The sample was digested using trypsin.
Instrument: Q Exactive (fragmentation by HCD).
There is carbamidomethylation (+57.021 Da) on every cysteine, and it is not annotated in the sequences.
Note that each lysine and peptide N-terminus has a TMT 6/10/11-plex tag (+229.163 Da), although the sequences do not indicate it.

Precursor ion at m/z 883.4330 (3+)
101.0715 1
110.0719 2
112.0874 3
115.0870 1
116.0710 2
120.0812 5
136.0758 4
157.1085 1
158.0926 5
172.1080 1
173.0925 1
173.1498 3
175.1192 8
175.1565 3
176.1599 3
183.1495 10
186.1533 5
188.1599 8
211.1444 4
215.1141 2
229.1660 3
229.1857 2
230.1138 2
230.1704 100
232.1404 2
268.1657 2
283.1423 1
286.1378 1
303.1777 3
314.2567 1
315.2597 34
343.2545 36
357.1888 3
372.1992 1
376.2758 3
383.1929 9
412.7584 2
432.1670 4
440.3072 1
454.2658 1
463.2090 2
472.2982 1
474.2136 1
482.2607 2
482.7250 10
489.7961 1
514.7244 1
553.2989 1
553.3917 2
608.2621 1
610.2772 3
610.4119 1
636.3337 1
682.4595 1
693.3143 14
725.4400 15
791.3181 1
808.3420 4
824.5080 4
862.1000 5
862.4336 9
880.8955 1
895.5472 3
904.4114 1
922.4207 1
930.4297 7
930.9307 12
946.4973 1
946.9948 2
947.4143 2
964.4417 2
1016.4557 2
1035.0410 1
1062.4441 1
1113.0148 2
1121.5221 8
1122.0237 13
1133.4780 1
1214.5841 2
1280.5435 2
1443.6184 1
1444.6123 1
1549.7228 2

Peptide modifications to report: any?
Yes (oxidation on M16).

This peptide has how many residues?
Residue count: 21.

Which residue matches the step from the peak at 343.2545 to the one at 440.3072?
A difference of 97.0527 is observed; it matches proline (P), residue mass 97.0528.

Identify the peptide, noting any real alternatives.
LPIGDVATQYFADRDM[Oxidation]FCAGR - 99%

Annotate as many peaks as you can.
101.0715 [imm(Q)], 112.0874 [imm(R-17)], 120.0812 [imm(F)], 136.0758 [imm(Y)], 157.1085 [y1-18], 158.0926 [y1-17], 175.1192 [y1], 215.1141 [y2-17], 230.1704 [whole tag], 232.1404 [y2], 268.1657 [int PIG], 286.1378 [int IGD], 303.1777 [y3], 315.2597 [a1], 343.2545 [b1], 383.1929 [int PIGD], 440.3072 [b2], 463.2090 [y4], 482.2607 [int PIGDV], 482.7250 [y8-64(2+)], 514.7244 [y8(2+)], 553.2989 [int PIGDVA], 553.3917 [b3], 610.2772 [y5], 610.4119 [b4], 693.3143 [y6-64], 725.4400 [b5], 808.3420 [y7-64], 824.5080 [b6], 862.1000 [precursor-64(3+)], 862.4336 [precursor-64(3+) isotope], 895.5472 [b7], 946.4973 [b15(2+)], 946.9948 [b15(2+) isotope], 964.4417 [y8-64]

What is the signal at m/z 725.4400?
The ion b5 accounts for m/z 725.4400: the first 5 residues (LPIGD), charge 1+.

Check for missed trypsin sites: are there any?
Missed sites: 1, after R14.

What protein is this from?
T-complex protein 1 subunit eta (Cct7, P80313), residues 293 to 313.

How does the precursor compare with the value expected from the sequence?
The computed m/z is 883.4315; the error is therefore +1.7 ppm.